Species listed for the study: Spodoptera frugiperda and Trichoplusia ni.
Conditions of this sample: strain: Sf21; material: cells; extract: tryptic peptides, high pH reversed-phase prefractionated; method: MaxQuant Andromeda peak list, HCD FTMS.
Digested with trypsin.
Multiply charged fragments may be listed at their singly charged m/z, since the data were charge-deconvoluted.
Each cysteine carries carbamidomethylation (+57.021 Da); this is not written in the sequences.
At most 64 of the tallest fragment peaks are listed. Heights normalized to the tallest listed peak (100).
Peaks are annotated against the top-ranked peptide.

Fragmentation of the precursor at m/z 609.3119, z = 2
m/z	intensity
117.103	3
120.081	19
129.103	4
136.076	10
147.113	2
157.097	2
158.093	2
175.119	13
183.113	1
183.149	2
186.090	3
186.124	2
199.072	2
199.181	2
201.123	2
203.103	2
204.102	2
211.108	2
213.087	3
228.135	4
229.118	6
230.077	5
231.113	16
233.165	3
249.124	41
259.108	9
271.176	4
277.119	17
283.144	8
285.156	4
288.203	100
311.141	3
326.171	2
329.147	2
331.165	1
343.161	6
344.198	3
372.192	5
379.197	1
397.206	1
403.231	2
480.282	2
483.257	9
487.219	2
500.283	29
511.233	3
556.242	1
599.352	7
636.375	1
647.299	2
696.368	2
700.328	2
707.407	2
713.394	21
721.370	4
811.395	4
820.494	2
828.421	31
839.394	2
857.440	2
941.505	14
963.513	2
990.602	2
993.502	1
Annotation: y1 = 175.119 | y2 = 288.203 | y3 = 403.231 | y4 = 500.283 | y5 = 599.352 | y6 = 713.394 | y7 = 828.421 | y8 = 941.505 | b2 = 277.119 | y1-NH3 = 158.093 | y2-NH3 = 271.176 | y4-NH3 = 483.257 | y6-NH3 = 696.368 | y7-NH3 = 811.395 | b2-H2O = 259.108 | b3-H2O = 372.192 | b4-H2O = 487.219 | b6-H2O = 700.328 | a2 = 249.124 | internal-ID-CO = 201.123 | internal-PD = 213.087 | internal-ID = 229.118 | internal-DN = 230.077 | internal-PDI = 326.171 | internal-DNV = 329.147 | internal-IDN = 343.161 | imm. F = 120.081
Top candidate: EFIDNVPDIR - 99%
Chemical formula: C54H84N14O18; Calculated mass: 1216.6088 Da; Cleavages seen: 8 of 9; Measured neutral mass: 1216.609 Da